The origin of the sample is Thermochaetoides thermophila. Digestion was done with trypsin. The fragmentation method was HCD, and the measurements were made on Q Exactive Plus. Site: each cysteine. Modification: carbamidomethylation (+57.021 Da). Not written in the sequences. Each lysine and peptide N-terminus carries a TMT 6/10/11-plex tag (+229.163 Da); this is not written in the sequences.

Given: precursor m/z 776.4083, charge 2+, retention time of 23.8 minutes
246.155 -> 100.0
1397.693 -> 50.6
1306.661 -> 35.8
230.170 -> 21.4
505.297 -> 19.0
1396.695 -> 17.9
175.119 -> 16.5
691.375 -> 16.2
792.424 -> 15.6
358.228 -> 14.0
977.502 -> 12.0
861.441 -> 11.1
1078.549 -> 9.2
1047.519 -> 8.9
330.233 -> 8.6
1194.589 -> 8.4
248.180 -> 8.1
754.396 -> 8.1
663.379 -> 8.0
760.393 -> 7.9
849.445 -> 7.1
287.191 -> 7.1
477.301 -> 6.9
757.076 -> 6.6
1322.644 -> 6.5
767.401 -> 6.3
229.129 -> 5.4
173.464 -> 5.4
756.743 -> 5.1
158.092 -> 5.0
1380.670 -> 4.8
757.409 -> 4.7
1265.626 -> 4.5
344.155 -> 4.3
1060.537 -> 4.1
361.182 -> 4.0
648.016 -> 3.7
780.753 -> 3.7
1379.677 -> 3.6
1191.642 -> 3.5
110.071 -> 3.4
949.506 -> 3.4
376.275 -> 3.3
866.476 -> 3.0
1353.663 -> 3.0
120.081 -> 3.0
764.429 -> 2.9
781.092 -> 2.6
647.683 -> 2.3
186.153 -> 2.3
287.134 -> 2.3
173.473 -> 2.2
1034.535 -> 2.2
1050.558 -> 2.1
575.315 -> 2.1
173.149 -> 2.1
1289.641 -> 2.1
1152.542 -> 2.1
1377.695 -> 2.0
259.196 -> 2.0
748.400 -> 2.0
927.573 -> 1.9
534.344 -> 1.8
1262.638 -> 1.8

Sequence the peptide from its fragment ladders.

The 2+ precursor ion, m/z 776.4083, has neutral mass 1550.802 Da.

y series, read from the C-terminus, starting from water plus a proton (19.018):
y1 175.119: +156.101 = R
y2 246.155: +71.036 = A
y3 361.182: +115.027 = D
y5 575.315: +214.133 = a mass that would fit L/I + T
y7 760.393: +185.078 = a mass that would fit A + N, or G + Q
y8 861.441: +101.048 = T
y9 1047.519: +186.078 = W
y10 1194.589: +147.070 = F
y11 1265.626: +71.037 = A
What is left from the last y ion to MH+: 286.18 = G with the terminal +229.16

b series, N-terminal residue first, counted from a proton (1.007):
b1 287.191: +286.184 = G with the terminal +229.16
b2 358.228: +71.037 = A
b3 505.297: +147.069 = F
b4 691.375: +186.078 = W
b5 792.424: +101.049 = T
b6 849.445: +57.021 = G
b7 977.502: +128.057 = Q
b8 1078.549: +101.047 = T
b9 1191.642: +113.093 = L/I
b10 1306.661: +115.019 = D
b11 1377.695: +71.034 = A
From the last b ion to the whole peptide (MH+, less water): 156.10 = R

The assignment is GAFWTGQTIDAR, and calculation gives its mass as 1550.804 Da. Telling L from I takes more than these masses.

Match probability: 99%
Labelled peaks: {"y1 +R": 175.119, "y2 +A": 246.155, "y3 +D": 361.182, "y5 +TI": 575.315, "y7 +GQ": 760.393, "y8 +T": 861.441, "y9 +W": 1047.519, "y10 +F": 1194.589, "y11 +A": 1265.626, "b1 +G": 287.191, "b2 +A": 358.228, "b3 +F": 505.297, "b4 +W": 691.375, "b5 +T": 792.424, "b6 +G": 849.445, "b7 +Q": 977.502, "b8 +T": 1078.549, "b9 +I": 1191.642, "b10 +D": 1306.661, "b11 +A": 1377.695, "y1-NH3": 158.092, "y2-NH3": 229.129, "y3-NH3": 344.155, "b8-H2O": 1060.537, "b10-NH3": 1289.641, "a1": 259.196, "a2": 330.233, "a3": 477.301, "a4": 663.379, "a5": 764.429, "a7": 949.506, "a8": 1050.558, "precursor-H2O 2+": 767.401, "int TGQ": 287.134, "immonium F": 120.081, "tag ion": 230.170}